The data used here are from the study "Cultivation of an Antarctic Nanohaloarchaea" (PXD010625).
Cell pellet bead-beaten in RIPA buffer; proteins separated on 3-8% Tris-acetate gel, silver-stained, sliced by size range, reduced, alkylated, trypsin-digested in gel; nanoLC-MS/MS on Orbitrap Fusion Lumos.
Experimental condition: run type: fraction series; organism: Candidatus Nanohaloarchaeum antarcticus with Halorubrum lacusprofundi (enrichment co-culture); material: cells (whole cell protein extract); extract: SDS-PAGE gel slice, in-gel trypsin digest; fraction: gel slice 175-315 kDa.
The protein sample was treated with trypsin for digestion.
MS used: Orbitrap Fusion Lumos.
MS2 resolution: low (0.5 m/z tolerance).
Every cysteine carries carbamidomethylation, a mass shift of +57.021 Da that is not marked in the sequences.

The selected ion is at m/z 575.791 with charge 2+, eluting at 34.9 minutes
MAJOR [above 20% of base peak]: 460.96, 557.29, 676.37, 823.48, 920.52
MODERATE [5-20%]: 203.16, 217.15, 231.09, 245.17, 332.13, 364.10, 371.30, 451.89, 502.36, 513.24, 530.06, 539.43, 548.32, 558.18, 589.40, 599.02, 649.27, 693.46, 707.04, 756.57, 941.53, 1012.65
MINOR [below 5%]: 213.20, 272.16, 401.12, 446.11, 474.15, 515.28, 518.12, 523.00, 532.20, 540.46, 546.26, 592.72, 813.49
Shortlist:
  MVPFSSMVPR, near certain
Bonds covered: 7 of 9; Order not fixed by the main ion series: M1-V2, P9-R10
Assigned peaks: 272.16 y2, 371.30 y3, 502.36 y4, 589.40 y5, 676.37 y6, 823.48 y7, 920.52 y8, 460.96 y8++, 231.09 b2, 649.27 b6, 451.89 y8-H2O++, 213.20 b2-H2O, 203.16 a2